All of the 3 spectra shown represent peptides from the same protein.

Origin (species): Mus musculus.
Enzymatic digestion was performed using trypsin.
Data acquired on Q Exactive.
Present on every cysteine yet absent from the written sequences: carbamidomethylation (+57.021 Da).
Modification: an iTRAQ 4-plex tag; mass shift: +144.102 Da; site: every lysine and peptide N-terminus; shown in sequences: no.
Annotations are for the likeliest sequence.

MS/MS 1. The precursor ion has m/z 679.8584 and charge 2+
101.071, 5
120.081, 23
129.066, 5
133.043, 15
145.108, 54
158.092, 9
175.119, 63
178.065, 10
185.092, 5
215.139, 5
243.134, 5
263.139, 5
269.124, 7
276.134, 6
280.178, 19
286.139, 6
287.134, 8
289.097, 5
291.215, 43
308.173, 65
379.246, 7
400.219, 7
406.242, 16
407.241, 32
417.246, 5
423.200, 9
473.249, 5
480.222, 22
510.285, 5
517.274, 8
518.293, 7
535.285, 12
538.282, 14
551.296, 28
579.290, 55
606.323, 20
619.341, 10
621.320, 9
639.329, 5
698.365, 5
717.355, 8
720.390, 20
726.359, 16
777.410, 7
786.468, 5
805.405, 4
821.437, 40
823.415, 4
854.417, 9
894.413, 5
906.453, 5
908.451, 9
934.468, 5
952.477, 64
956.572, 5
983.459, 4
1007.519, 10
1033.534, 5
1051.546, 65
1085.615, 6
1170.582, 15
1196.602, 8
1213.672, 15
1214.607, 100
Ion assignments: y1 = 175.119 | y3 = 417.246 | y4 = 518.293 | y5 = 619.341 | y6 = 720.390 | y7 = 821.437 | y8 = 952.477 | y9 = 1051.546 | b1 = 308.173 | b2 = 407.241 | b3 = 538.282 | b4 = 639.329 | y1-NH3 = 158.092 | y2-NH3 = 287.134 | y3-NH3 = 400.219 | y8-H2O = 934.468 | y9-H2O = 1033.534 | y9-H2O^2+ = 517.274 | b4-H2O = 621.320 | b6-H2O = 823.415 | a1 = 280.178 | a2 = 379.246 | a3 = 510.285 | int(TL) = 215.139 | int(LE) = 243.134 | whole tag = 145.108
Top candidate: YVMTTTTLER
ID confidence: almost certain, 99%

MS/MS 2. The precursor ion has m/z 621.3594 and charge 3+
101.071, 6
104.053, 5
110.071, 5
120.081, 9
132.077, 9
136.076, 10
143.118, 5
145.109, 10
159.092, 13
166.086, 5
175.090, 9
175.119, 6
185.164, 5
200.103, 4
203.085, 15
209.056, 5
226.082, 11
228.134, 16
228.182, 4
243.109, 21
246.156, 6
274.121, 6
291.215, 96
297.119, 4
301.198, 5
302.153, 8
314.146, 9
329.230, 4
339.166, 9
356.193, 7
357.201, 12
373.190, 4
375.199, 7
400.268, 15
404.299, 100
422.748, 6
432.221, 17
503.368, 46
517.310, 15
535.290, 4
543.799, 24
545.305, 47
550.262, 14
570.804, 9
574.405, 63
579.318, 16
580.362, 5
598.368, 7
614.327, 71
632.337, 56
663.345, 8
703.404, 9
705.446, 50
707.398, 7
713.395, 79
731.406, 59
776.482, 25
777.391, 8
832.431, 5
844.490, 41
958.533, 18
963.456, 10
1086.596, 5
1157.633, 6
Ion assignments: y1 = 291.215 | y2 = 404.299 | y3 = 503.368 | y4 = 574.405 | y5 = 705.446 | y6 = 776.482 | b1 = 246.156 | b2 = 375.199 | b3 = 432.221 | b4 = 545.305 | b5 = 632.337 | b6 = 731.406 | b7 = 844.490 | b8 = 958.533 | b9 = 1086.596 | b10 = 1157.633 | b5-H2O = 614.327 | b6-H2O = 713.395 | a4 = 517.310 | int(AM-CO) = 175.090 | int(QA) = 200.103 | int(AM) = 203.085 | int(LN) = 228.134 | int(NQ) = 243.109 | int(AMA) = 274.121 | int(MAV) = 302.153 | int(NQA) = 314.146 | int(LNQ) = 356.193 | int(AMAV) = 373.190 | immonium Q = 101.071 | immonium M = 104.053 | whole tag = 145.109
Top candidate: TEGLSVLNQAMAVIK
ID confidence: almost certain, 99%

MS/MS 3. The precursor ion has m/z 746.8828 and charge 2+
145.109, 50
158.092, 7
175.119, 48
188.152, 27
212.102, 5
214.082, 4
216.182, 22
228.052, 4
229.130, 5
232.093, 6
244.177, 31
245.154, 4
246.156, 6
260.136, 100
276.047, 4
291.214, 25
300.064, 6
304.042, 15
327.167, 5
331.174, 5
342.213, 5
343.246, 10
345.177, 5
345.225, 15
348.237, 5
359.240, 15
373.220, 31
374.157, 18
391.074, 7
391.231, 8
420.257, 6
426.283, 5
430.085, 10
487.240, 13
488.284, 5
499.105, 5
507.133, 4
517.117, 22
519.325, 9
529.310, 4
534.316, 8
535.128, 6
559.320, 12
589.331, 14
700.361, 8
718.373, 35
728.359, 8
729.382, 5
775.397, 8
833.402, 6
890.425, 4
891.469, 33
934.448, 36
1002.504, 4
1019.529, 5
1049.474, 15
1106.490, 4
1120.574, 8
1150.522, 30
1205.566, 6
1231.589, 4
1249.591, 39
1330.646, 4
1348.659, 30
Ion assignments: y1 = 175.119 | y2 = 246.156 | y3 = 359.240 | y4 = 488.284 | y5 = 589.331 | y6 = 718.373 | y7 = 833.402 | y8 = 934.448 | y9 = 1049.474 | y10 = 1150.522 | y11 = 1249.591 | b1 = 244.177 | b2 = 343.246 | b4 = 559.320 | b6 = 775.397 | y1-NH3 = 158.092 | y2-NH3 = 229.130 | y3-NH3 = 342.213 | y6-H2O = 700.361 | y11-H2O = 1231.589 | b3-H2O = 426.283 | a1 = 216.182 | whole tag = 145.109
Top candidate: VVTDTDETELAR
ID confidence: almost certain, 99%

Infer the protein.
Eukaryotic translation initiation factor 2 subunit 1 (Eif2s1, Q6ZWX6).

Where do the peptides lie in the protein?
YVMTTTTLER (235-244), TEGLSVLNQAMAVIK (245-259), VVTDTDETELAR (277-288).

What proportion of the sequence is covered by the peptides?
They cover 12% of the protein, 37 of its 315 residues.